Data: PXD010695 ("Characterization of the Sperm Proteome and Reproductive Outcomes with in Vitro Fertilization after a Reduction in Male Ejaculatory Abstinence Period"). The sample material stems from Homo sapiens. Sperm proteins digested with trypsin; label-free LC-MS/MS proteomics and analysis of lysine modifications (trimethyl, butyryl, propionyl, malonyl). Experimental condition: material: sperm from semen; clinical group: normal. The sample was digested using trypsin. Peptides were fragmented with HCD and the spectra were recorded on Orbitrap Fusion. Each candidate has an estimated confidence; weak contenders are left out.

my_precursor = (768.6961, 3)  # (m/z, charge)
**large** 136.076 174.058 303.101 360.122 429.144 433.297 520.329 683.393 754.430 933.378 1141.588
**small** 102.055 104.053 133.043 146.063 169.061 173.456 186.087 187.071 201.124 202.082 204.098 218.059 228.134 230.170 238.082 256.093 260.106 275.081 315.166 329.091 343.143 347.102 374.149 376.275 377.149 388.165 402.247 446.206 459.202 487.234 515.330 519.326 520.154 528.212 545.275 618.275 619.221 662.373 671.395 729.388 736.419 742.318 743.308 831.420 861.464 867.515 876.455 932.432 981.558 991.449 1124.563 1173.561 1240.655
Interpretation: (+42.01)-MEGC(+57.02)VSNLMVC(+57.02)NLAYSGK(+229.16)
ID confidence: confident, 99%
Other candidates: n/a
Elemental formula: C93[13C]4H159N24[15N]O31S4 | Calculated monoisotopic mass: 2303.0621 Da | Bond coverage: 15 of 17 | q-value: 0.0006 | Taxon: Homo sapiens | Precursor neutral mass: 2303.066 Da | Stretches of unproven order: S6-L8
Fragment ions:
- y(4), 683.39
- y(3), 520.33
- y(5), 754.43
- y(2), 433.30
- b(8), 933.38
- b(2), 303.10
- b(1), 174.06
- Imm-Y, 136.08
- b(3), 360.12
- y(8), 1141.59
- y(1), 376.28
- whole tag, 230.17
- Imm-C(cam), 133.04
- internal C(+57.02)N, 275.08
- internal SNL, 315.17
- y(7), 981.56
- a(1), 146.06
- internal C(+57.02)NL, 388.17
- y(6), 867.52
- b(4), 520.15
- Imm-E, 102.06
- y(9), 1240.66
- internal EGC(+57.02), 347.10
- Imm-M, 104.05
- internal EGC(+57.02)-H2O, 329.09
- b(5), 619.22
- internal NL, 228.13
- internal SNLM, 446.21
- internal SN, 202.08
- internal VC(+57.02)N, 374.15
- internal C(+57.02)V, 260.11
- internal C(+57.02)NLA, 459.20
- internal EG-H2O, 169.06
- internal VC(+57.02)NL, 487.23
- internal EG, 187.07
- internal GC(+57.02), 218.06
- y(5)-H2O, 736.42
- y(8)-NH3, 1124.56